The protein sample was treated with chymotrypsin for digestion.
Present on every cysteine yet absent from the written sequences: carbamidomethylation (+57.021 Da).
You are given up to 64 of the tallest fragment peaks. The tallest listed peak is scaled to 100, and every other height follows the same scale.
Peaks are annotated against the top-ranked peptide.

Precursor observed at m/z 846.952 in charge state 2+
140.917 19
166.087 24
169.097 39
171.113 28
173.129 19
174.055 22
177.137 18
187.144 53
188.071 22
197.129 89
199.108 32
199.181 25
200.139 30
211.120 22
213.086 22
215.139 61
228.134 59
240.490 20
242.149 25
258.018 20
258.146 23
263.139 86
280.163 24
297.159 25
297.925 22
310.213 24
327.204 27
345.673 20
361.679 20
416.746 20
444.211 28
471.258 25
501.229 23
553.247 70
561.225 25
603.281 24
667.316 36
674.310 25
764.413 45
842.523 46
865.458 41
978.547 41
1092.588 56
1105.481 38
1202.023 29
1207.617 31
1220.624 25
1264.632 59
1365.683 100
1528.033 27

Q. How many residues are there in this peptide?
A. 15 residues.

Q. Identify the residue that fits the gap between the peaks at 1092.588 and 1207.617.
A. The distance between the peaks is 115.029, which fits the residue mass of aspartate (D), 115.027.

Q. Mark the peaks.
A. 166.09 = y1 | 263.14 = y2 | 764.41 = y6 | 865.46 = y7 | 978.55 = y8 | 1092.59 = y9 | 1207.62 = y10 | 1264.63 = y11 | 1365.68 = y12 | 215.14 = b2 | 197.13 = b2-H2O | 310.21 = b3-H2O | 187.14 = a2 | 171.11 = int. TP-CO | 199.11 = int. TP | 200.14 = int. NL-CO | 228.13 = int. NL | 444.21 = int. DNLT

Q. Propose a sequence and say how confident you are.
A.
* ITITGDNLTPRFTPF | almost certain

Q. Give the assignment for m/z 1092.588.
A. m/z 1092.588 is due to y9, that is, the last 9 residues (NLTPRFTPF), charge 1+.

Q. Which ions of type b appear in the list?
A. b2.